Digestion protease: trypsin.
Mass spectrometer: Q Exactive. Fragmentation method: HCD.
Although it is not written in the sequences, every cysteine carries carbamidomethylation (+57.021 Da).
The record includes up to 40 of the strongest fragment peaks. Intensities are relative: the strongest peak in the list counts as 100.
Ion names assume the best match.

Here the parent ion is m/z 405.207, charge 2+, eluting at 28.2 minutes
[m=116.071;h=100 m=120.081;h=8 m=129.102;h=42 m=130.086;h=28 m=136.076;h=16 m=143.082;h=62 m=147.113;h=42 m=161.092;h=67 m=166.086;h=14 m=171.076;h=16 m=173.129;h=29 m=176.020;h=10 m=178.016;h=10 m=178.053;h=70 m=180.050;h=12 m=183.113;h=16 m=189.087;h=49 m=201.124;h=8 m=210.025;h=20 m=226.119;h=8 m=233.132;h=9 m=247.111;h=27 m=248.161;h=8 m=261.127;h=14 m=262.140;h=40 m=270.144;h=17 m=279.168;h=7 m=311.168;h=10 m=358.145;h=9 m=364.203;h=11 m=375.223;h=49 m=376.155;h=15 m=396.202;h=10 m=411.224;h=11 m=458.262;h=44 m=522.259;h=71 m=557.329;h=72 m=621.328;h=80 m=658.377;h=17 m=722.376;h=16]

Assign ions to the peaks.
129.102: y(1)-H2O, 130.086: y(1)-NH3, 147.113: y(1), 161.092: a(2), 171.076: b(2)-H2O, 189.087: b(2), 270.144: b(3)-H2O, 279.168: y(5)-CH4SO++, 311.168: y(5)++, 375.223: y(3), 376.155: M[Oxidation]DL internal, 396.202: parent-H2O++, 458.262: y(4)-CH4SO, 522.259: y(4), 557.329: y(5)-CH4SO, 621.328: y(5), 658.377: y(6)-CH4SO, 722.376: y(6)

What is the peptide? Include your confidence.
STVM[Oxidation]DLK
Estimated probability: 0.98

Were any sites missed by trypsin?
Count: 0.

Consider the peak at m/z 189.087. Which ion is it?
That peak, m/z 189.087, is b(2): the first 2 residues (ST), charge 1+.